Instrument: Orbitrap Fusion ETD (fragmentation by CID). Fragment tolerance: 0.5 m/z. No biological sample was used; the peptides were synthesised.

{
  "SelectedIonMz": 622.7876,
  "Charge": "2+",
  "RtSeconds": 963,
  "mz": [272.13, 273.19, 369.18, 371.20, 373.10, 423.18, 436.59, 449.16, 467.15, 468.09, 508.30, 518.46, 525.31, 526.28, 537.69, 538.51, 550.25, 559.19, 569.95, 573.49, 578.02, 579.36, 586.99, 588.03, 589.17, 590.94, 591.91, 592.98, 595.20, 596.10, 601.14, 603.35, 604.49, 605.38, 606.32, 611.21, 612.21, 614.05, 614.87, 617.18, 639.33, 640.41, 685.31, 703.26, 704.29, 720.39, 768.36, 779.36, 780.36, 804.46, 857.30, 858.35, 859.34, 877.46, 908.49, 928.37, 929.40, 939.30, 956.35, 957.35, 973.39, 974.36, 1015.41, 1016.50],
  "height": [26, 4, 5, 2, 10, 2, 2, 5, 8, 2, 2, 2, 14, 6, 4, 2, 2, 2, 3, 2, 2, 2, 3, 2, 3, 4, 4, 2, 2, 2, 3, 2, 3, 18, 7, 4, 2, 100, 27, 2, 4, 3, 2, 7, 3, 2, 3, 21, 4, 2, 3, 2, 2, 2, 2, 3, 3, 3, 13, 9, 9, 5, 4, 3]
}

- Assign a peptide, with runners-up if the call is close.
  QTSC(+57.02)ENPGVPR (very high, 99%)

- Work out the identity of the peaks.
    272.13 y2
  371.20 y3
  449.16 a4
  525.31 y5
  526.28 y5 isotope
  589.17 b5-NH3
  614.05 parent-H2O²⁺
  639.33 y6
  703.26 b6-NH3
  704.29 b6-NH3 isotope
  768.36 y7
  857.30 b8-NH3
  858.35 b8-NH3 isotope
  928.37 y8
  956.35 b9-NH3
  957.35 b9-NH3 isotope
  973.39 b9
  974.36 b9 isotope
  1015.41 y9
  1016.50 y9 isotope

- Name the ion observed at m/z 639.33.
  The peak at m/z 639.33 comes from y6, that is, the last 6 residues (NPGVPR), charge 1+.